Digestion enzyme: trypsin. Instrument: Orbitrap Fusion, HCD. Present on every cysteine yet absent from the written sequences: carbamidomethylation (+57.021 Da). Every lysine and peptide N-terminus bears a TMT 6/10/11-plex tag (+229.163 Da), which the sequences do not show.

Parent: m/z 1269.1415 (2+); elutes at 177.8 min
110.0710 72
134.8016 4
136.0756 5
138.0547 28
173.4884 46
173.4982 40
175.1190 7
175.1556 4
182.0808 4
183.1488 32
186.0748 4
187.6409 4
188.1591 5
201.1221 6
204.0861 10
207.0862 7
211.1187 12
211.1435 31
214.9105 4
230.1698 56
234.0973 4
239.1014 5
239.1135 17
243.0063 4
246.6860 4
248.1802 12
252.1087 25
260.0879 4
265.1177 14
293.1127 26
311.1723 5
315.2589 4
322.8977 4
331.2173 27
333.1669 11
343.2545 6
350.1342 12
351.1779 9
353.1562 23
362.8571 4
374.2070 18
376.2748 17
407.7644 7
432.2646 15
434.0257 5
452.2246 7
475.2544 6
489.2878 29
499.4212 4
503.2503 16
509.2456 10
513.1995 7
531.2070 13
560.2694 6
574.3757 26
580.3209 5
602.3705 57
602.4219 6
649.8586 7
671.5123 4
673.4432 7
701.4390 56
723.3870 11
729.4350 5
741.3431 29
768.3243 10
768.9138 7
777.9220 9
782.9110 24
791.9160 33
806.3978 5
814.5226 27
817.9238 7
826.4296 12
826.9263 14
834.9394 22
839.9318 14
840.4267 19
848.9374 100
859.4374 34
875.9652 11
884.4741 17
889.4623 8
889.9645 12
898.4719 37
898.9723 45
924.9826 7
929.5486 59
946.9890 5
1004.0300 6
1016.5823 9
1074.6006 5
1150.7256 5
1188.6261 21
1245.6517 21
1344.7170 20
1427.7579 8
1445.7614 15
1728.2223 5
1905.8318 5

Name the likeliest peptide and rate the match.
* TTGIVLDTGDGVTHTVPIYEGY [90%]

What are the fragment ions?
110.0710: immonium H
136.0756: immonium Y
182.0808: y1+
230.1698: whole tag
239.1014: y2+
331.2173: b1+
350.1342: y3-H2O+
374.2070: int PIY
432.2646: b2+
489.2878: b3+
503.2503: int PIYE
513.1995: y4-H2O+
531.2070: y4+
560.2694: int PIYEG
574.3757: a4+
602.3705: b4+
673.4432: a5+
701.4390: b5+
741.3431: y6+
814.5226: b6+
929.5486: b7+

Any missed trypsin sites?
Missed cleavages: none.